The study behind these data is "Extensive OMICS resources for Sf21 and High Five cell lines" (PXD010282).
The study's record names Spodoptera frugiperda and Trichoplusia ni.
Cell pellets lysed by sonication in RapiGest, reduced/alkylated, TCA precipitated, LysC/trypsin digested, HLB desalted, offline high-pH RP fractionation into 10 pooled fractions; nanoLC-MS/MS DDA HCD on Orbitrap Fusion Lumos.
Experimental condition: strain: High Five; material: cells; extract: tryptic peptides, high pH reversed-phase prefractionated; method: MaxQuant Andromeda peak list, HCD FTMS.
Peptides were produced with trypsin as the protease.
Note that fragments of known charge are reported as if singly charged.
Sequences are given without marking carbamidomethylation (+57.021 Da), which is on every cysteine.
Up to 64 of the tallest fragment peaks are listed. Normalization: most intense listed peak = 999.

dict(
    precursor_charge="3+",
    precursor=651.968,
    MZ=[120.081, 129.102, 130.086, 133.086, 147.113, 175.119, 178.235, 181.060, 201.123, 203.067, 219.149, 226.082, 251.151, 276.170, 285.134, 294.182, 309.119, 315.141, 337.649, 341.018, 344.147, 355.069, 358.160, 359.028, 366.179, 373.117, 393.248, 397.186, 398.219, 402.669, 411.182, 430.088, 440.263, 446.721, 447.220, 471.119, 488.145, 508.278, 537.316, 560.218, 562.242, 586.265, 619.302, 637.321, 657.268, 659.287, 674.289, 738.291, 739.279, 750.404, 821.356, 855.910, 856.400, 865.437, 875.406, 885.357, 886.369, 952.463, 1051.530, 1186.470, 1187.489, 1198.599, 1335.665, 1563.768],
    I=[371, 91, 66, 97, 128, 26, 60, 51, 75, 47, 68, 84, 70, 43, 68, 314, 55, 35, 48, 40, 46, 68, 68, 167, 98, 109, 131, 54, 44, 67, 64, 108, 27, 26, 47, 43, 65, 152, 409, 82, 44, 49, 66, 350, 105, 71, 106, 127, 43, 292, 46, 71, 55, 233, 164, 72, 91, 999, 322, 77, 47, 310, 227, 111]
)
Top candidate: ENM(ox)DIHFVSDIEDVFK (0.99)
Mods: oxidation on M3; Molecular formula: C86H128N20O30S; Share of listed intensity explained: 68%; Cleavages seen: 13 of 15; Protein match: Lon protease homolog, mitochondrial (LOC113493795, A0A7E5VH18); Residues: 931-946; Species: Trichoplusia ni; Order not shown by the fragments: E1-N2, D4-I5
Fragment annotation: 147.113 -> y1, 294.182 -> y2, 393.248 -> y3, 508.278 -> y4, 637.321 -> y5, 750.404 -> y6, 865.437 -> y7, 952.463 -> y8, 1051.530 -> y9, 1198.599 -> y10, 1335.665 -> y11, 1563.768 -> y13, 855.910 -> y14 2+, 659.287 -> b11 2+, 129.102 -> y1-H2O, 130.086 -> y1-NH3, 276.170 -> y2-H2O, 619.302 -> y5-H2O, 226.082 -> b2-H2O, 373.117 -> b3-H2O, 488.145 -> b4-H2O, 738.291 -> b6-H2O, 739.279 -> b6-NH3, 885.357 -> b7-H2O, 203.067 -> int. SD, 251.151 -> int. IH, 285.134 -> int. HF, 344.147 -> int. EDV, 358.160 -> int. DIE, 366.179 -> int. DIH, 398.219 -> int. IHF, 120.081 -> immonium F